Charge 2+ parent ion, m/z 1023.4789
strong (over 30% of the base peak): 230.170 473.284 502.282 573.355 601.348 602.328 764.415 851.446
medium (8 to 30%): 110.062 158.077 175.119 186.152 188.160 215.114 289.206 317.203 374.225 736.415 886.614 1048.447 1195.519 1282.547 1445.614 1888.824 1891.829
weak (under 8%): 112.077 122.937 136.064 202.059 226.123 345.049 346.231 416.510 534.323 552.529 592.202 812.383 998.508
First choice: (+229.16)-SGQVYSFGC(+57.02)NDEGALGR (0.99)
Modified residues: a TMT 6/10/11-plex tag on the N-terminus and carbamidomethylation on C9 | Error: -2.1 ppm | Share of listed intensity explained: 81% | Cleavages seen: 10 of 16 | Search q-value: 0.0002 | Source protein: Regulator of chromosome condensation (RCC1, P18754) | Taxon: Homo sapiens | Measured neutral mass: 2044.943 Da | Order not shown by the fragments: G8-D11, G13-G16
Annotation: 502.282 [b3], 230.170 [tag ion], 602.328 [y6], 601.348 [b4], 473.284 [y5], 573.355 [a4], 764.415 [b5], 851.446 [b6], 175.119 [y1], 374.225 [b2], 1445.614 [y13], 1282.547 [y12], 317.203 [b1], 736.415 [a5], 1195.519 [y11], 1048.447 [y10], 215.114 [y2-NH3], 289.206 [a1], 998.508 [b7], 346.231 [a2]

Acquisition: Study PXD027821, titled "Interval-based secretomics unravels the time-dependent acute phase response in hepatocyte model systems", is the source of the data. The sample material stems from Homo sapiens. The sample: material: secretome (cell culture supernatant). Digestion: trypsin. The mass spectrometer used for acquisition was Q Exactive.